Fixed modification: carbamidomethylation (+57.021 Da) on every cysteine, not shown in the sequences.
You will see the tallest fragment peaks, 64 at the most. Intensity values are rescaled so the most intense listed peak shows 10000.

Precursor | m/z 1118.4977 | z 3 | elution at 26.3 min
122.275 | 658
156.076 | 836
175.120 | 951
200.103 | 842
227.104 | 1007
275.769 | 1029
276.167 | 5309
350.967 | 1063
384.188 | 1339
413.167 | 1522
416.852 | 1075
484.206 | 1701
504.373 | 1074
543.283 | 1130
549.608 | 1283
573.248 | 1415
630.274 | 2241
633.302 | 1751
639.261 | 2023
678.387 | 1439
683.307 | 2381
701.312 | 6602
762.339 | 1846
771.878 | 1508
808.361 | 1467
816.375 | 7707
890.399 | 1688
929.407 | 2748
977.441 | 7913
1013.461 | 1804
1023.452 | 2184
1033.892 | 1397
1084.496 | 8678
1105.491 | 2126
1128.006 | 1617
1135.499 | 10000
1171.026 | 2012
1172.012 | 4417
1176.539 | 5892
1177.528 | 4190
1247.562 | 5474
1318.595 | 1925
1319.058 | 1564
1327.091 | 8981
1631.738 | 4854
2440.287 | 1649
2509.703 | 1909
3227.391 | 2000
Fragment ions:
m/z 175.120: y1
m/z 276.167: y2
m/z 633.302: y5
m/z 762.339: y6
m/z 890.399: y7
m/z 977.441: y8
m/z 1105.491: y9
m/z 1176.539: y10
m/z 1247.562: y11
m/z 1318.595: y12
m/z 1631.738: y15
m/z 816.375: y15^2
m/z 929.407: y17^2
m/z 1135.499: y21^2
m/z 1171.026: y22^2
m/z 1327.091: y25^2
m/z 200.103: b2
m/z 630.274: b6
m/z 701.312: b7
m/z 1013.461: b10
m/z 1084.496: b11
m/z 413.167: b4-NH3
m/z 683.307: b7-H2O
m/z 227.104: internal EP
m/z 384.188: internal APSQ
m/z 639.261: internal PADEPE
Match: AQETEAAPSQAPADEPEPESAAAQSQENQDTR 0.99
PTMs: none
Formula: C134H209N41O60
Intensity explained: 73%
Bond coverage: 17 of 31
Source protein: Melanoma-associated antigen D2 (MAGED2, Q9UNF1)
Residues: 138-169
Precursor neutral mass: 3352.471 Da
Residues whose order the peaks leave open: A1-Q2, E3-A6, P8-Q10, P12-E15, P16-E17, P18-S20, N28-D30

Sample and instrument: Sample from Homo sapiens. Cleaved with trypsin. Fragmented by HCD.